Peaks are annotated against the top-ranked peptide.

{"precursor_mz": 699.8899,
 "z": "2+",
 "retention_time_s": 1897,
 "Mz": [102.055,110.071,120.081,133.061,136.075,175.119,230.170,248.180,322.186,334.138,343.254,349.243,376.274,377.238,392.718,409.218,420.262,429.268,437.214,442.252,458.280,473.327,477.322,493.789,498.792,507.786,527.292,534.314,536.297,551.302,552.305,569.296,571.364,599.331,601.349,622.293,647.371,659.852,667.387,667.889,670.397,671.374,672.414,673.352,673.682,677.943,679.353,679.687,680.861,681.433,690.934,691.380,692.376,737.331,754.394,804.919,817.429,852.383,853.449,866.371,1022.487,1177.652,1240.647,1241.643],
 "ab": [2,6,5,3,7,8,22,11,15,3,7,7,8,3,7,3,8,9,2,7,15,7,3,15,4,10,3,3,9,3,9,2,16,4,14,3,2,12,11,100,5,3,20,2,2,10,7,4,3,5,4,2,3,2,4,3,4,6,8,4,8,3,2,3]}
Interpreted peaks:
- Imm-E, 102.055
- Imm-F, 120.081
- tag ion, 230.170
- a1, 349.243
- y1, 376.274
- b1, 377.238
- p-CH4SO^2, 667.889
- p-NH3^2, 691.380
Top candidate: (tmt)-FM(ox)EELQK(tmt) - 0.85
Modified residues: a TMT 6/10/11-plex tag on the N-terminus, oxidation on M2 and a TMT 6/10/11-plex tag on K7
Precursor error: +1.6 ppm
Intensity explained: 30%
Cleavages seen: 2 of 6
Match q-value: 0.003
Organism: Oceanidesulfovibrio marinus

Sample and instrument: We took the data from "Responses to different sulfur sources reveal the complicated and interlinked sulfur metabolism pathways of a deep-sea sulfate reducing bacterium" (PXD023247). This sample is of Oceanidesulfovibrio marinus origin. The sample: run type: fraction series; strain: CS1; material: cells. Digestion was done with trypsin. Setup: Q Exactive Plus, HCD.